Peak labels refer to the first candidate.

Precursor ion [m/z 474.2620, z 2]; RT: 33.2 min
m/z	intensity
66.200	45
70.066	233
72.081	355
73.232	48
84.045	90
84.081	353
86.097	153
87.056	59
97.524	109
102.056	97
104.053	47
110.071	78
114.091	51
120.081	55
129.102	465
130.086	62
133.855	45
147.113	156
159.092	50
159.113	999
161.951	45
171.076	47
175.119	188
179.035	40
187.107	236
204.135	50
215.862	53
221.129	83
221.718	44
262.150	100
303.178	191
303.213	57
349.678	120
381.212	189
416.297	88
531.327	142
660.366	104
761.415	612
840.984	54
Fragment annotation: 72.08 = imm V, 84.05 = imm E-H2O, 84.08 = imm K-NH3, 86.10 = imm L/I, 102.06 = imm E, 159.11 = a2, 175.12 = y1, 187.11 = b2, 303.21 = y2, 381.21 = y6(2+), 416.30 = y3, 531.33 = y4, 660.37 = y5, 761.42 = y6
Best match: SVTEDLKR
Match probability: 99%
Mods: none
Calculated mass: 946.5084 Da
Precursor error: +1.1 ppm
Cleavages seen: 6 of 7
Measured neutral mass: 946.509 Da

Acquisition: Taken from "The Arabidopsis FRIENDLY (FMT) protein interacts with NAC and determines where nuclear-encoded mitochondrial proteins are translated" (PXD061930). The analysed material came from Arabidopsis thaliana. Peptides were produced with trypsin as the protease. Analysis was carried out on Q Exactive Plus.